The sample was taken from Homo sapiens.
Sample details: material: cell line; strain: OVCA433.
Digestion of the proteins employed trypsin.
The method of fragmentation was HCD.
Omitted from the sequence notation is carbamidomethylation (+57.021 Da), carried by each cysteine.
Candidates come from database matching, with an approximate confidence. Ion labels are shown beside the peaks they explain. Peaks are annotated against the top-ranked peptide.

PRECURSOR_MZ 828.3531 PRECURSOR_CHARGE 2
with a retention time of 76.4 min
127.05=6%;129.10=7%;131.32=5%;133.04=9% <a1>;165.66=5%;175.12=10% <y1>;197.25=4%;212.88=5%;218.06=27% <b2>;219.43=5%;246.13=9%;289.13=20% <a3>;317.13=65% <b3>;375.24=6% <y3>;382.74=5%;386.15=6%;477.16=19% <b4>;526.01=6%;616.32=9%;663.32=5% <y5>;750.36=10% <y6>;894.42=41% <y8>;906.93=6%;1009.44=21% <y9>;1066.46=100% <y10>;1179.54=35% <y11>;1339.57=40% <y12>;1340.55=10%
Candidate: CGVCLGDGSSCQTVR (confident)
Theoretical neutral mass: 1654.6862 Da | Error: +3.3 ppm | Share of listed intensity explained: 82% | Cleavages seen: 10 of 14 | Organism: Homo sapiens | Observed mass: 1654.692 Da | Order not fixed by the main ion series: C1-G2, G8-S9, C11-Q12, T13-V14